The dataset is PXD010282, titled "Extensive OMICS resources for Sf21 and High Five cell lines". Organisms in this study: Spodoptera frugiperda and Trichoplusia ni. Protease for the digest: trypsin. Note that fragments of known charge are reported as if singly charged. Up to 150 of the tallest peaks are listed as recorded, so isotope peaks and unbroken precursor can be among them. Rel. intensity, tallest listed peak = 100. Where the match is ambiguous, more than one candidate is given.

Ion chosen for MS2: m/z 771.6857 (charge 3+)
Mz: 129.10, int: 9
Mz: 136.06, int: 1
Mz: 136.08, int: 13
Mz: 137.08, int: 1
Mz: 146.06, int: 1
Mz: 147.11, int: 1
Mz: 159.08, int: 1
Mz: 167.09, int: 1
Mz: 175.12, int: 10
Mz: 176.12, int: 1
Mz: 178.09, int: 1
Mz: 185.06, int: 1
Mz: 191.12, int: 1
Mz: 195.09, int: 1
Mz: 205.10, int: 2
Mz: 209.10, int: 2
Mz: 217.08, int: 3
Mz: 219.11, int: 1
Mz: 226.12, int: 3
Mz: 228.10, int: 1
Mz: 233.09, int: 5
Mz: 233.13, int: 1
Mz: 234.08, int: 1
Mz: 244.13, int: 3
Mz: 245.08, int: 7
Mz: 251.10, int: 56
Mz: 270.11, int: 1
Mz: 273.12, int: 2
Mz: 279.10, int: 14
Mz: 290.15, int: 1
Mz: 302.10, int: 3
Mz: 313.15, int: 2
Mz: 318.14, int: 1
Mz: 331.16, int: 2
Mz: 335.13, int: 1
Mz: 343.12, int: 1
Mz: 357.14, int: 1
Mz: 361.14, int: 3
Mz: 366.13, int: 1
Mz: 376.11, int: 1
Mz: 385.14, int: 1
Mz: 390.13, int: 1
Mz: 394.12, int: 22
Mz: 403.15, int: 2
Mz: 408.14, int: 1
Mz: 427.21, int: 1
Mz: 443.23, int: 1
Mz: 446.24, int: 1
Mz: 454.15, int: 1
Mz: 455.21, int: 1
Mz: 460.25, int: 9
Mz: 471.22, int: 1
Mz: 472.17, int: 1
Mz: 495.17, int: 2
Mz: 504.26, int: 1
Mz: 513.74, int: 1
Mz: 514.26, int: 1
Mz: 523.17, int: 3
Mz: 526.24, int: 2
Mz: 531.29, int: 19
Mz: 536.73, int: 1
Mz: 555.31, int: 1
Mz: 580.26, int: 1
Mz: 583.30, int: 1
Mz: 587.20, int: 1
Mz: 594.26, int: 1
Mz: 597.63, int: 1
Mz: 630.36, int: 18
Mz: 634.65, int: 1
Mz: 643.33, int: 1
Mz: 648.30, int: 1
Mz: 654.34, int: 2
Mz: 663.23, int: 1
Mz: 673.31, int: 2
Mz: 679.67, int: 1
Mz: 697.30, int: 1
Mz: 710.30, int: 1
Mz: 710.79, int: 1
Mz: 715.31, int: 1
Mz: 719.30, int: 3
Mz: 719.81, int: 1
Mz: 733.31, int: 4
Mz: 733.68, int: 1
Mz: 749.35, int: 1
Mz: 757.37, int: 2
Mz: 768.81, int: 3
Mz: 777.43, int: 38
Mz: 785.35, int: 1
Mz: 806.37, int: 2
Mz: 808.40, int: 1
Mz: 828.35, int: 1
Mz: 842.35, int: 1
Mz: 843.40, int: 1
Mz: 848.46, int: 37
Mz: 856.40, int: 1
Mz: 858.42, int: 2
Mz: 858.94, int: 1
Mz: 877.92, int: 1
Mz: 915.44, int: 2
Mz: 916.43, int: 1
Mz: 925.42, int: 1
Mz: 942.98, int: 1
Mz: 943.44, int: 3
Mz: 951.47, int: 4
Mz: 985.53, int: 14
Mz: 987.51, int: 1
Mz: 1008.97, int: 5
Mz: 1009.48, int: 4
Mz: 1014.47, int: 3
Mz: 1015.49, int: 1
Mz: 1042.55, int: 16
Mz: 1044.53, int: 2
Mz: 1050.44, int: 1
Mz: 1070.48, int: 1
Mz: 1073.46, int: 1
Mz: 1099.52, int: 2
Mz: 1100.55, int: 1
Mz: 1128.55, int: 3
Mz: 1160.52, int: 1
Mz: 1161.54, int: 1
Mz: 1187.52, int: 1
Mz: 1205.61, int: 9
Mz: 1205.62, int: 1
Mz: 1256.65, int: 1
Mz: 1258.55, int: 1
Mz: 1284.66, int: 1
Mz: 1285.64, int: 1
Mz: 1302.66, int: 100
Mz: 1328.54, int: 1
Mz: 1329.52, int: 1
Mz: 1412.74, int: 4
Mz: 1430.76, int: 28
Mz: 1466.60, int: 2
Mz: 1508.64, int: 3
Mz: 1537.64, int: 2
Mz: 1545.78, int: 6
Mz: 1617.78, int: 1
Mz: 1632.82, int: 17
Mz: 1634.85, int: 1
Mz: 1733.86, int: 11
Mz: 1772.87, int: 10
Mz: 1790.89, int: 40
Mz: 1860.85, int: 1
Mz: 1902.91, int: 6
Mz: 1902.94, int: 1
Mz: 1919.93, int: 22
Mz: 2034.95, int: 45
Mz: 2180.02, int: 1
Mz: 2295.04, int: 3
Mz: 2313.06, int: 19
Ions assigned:
ion	m/z
imm(Y)	136.08
imm(Y) iso1	137.08
GT internal	159.08
GH-CO internal	167.09
y1	175.12
y1 iso1	176.12
AF-CO internal	191.12
GH internal	195.09
HA internal	209.10
DE-CO internal	217.08
AF internal	219.11
DK internal	244.13
DE internal	245.08
a2	251.10
y2-NH3	273.12
b2	279.10
y2	290.15
DEG internal	302.10
SDK-H2O internal	313.15
PYG internal	318.14
SDK internal	331.16
GTSD internal	361.14
a3	366.13
b3-H2O	376.11
YDE-H2O internal	390.13
b3	394.12
DEGT internal	403.15
YDE internal	408.14
y4-NH3	443.23
KPYG internal	446.24
PYGH internal	455.21
y4	460.25
a4	495.17
y5-NH3	514.26
b4	523.17
PYGHA internal	526.24
y5	531.29
y6	630.36
b6-H2O	663.23
PYGHAF internal	673.31
b14(2+)	768.81
y7	777.43
y15-NH3(2+)	808.40
b15(2+)	842.35
y8	848.46
y18-H2O(2+)	951.47
y9	985.53
y19-H2O(2+)	1008.97
y19-H2O(2+) iso1	1009.48
y10	1042.55
y20(2+)	1099.52
y11	1205.61
y12-H2O	1284.66
y12-NH3	1285.64
y12	1302.66
b12	1328.54
y13-H2O	1412.74
y13	1430.76
y14	1545.78
y15	1632.82
y16	1733.86
y17-H2O	1772.87
y17	1790.89
y18-NH3	1902.91
y18	1919.93
y19	2034.95
y20-H2O	2180.02
precursor	2313.06
Candidates, best first:
#1 N(deam)YDEGTSDKPYGHAFVAGIDR (prob. 98%)
Mods: deamidation on N1; Chemical formula: C101H145N27O36; Theoretical neutral mass: 2312.0346 Da; Mass error: +0.3 ppm; Bond coverage: 19 of 20; Measured neutral mass: 2312.035 Da; Residues the ladder does not order: G18-I19